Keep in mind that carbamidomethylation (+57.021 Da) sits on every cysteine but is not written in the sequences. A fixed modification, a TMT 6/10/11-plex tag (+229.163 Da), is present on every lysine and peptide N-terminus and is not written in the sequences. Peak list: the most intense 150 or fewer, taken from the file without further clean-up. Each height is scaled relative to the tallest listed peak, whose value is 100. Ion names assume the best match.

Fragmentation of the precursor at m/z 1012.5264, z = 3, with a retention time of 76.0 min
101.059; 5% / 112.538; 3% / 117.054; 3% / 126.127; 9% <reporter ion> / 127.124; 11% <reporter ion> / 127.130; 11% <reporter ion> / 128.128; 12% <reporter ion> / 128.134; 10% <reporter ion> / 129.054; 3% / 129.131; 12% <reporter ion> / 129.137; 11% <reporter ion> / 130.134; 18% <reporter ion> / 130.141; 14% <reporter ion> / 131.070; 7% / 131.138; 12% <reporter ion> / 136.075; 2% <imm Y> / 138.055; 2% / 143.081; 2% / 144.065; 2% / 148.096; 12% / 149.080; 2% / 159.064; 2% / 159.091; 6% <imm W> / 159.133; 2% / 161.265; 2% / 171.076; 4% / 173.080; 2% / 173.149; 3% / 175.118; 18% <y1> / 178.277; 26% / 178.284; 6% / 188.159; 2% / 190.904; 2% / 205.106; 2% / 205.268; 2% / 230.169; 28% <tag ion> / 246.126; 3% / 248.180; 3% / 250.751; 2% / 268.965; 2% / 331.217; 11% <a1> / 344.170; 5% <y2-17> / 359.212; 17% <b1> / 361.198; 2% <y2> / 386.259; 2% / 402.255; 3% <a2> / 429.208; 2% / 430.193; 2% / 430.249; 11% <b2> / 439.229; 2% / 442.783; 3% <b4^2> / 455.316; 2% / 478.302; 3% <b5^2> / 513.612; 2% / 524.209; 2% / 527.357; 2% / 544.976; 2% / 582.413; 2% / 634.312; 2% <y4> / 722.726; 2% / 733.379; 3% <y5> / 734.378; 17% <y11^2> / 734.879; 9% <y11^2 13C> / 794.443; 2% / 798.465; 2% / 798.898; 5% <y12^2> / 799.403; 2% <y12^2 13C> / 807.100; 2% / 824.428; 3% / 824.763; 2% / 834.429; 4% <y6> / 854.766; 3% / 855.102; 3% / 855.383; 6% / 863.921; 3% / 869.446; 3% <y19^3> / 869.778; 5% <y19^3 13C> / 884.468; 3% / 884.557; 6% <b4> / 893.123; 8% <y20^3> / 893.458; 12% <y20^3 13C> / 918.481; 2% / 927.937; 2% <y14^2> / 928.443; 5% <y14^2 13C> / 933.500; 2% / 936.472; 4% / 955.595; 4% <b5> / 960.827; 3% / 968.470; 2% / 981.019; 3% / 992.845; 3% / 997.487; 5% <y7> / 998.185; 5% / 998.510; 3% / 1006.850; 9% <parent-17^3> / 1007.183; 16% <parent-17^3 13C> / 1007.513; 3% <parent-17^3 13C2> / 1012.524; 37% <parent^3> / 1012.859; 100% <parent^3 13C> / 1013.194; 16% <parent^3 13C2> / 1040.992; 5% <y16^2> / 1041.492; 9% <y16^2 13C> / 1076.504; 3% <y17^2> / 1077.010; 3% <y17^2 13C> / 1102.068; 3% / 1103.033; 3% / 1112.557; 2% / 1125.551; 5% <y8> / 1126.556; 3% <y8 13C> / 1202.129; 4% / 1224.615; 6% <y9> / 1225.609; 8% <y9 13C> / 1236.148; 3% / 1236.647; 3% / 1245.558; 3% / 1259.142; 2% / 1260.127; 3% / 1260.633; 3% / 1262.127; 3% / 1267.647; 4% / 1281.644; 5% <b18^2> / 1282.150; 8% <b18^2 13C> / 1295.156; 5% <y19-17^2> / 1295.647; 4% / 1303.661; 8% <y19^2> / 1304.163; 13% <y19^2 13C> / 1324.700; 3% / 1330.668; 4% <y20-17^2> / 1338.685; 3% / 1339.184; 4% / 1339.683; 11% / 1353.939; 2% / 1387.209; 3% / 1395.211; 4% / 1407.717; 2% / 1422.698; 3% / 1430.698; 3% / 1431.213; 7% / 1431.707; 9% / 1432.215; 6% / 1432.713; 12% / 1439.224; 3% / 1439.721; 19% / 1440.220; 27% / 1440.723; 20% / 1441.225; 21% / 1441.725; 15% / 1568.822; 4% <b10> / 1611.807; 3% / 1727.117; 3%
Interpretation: EAPKAPEEEESRVQYTVCIWR (99%)
PTMs: only the fixed ones
Mass error: -0.5 ppm
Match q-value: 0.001
Measured neutral mass: 3034.557 Da

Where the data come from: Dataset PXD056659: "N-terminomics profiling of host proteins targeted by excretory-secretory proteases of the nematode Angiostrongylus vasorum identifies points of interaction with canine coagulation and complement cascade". Species listed for the study: Canis lupus familiaris and Angiostrongylus vasorum. Sample conditions: material: plasma (citrate); health: healthy; tmt channels: Angiostrongylus vasorum ESP-treated and PBS control, 5 dogs each; extract: post-polymer N-terminal peptides (TAILS). The sample was digested using trypsin. Tandem mass spectra were obtained on Orbitrap Fusion Lumos by means of HCD fragmentation.